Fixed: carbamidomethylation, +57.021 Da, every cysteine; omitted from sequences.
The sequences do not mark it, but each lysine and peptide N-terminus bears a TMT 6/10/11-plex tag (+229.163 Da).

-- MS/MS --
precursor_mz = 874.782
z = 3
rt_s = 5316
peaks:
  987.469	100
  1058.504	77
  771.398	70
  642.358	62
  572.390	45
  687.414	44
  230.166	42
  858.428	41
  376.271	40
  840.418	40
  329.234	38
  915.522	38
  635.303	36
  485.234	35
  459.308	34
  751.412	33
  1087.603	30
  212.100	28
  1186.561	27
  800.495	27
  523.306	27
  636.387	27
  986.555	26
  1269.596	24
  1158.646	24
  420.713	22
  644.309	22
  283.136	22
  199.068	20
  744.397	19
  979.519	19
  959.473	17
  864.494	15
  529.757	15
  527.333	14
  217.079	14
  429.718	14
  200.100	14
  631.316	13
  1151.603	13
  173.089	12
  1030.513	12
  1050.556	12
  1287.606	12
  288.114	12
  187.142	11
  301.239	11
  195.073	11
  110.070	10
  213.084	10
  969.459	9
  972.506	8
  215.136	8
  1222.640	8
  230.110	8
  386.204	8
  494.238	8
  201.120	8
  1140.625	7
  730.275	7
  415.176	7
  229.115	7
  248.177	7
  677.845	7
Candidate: VPTDESEAQTLATADLDLM[Oxidation]K, very strong
Calculated monoisotopic mass: 2621.3512 Da
Matched intensity: 81%
Backbone bonds with an ion: 18 of 19
Observed mass: 2621.324 Da
Order taken from the database: P2-T3
Explained peaks: b7 (987.469), b8 (1058.504), b5 (771.398), b4 (642.358), y3-CH4SO (572.390), y4-CH4SO (687.414), cleaved tag (230.166), b6 (858.428), y1 (376.271), b6-H2O (840.418), b1 (329.234), y6-CH4SO (915.522), y2-CH4SO (459.308), y4 (751.412), y8-CH4SO (1087.603), int(QT-H2O) (212.100), b9 (1186.561), y5-CH4SO (800.495), y2 (523.306), y3 (636.387), y7-CH4SO (986.555), b10-H2O (1269.596), y9-CH4SO (1158.646), int(TD-H2O) (199.068), y6 (979.519), a7 (959.473), y5 (864.494), b3 (527.333), int(TD) (217.079), int(AQ) (200.100), y8 (1151.603), int(AT) (173.089), a8 (1030.513), y7 (1050.556), b10 (1287.606), int(SEA) (288.114), int(TL-CO) (187.142), a1 (301.239), b7-H2O (969.459), int(TL) (215.136), y9 (1222.640), int(QT) (230.110), int(DL-CO) (201.120), int(ADLD) (415.176), int(DL) (229.115)

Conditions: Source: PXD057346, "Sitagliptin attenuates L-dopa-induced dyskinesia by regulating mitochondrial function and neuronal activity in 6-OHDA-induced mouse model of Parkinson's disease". Source organism: Mus musculus. Experimental condition: run type: fraction series; material: striatum; mixed conditions: vehicle + L-dopa and sitagliptin + L-dopa; fraction: fraction 09. The protein sample was treated with trypsin for digestion. The mass spectrometer used was Orbitrap Exploris 240, with HCD as the fragmentation method.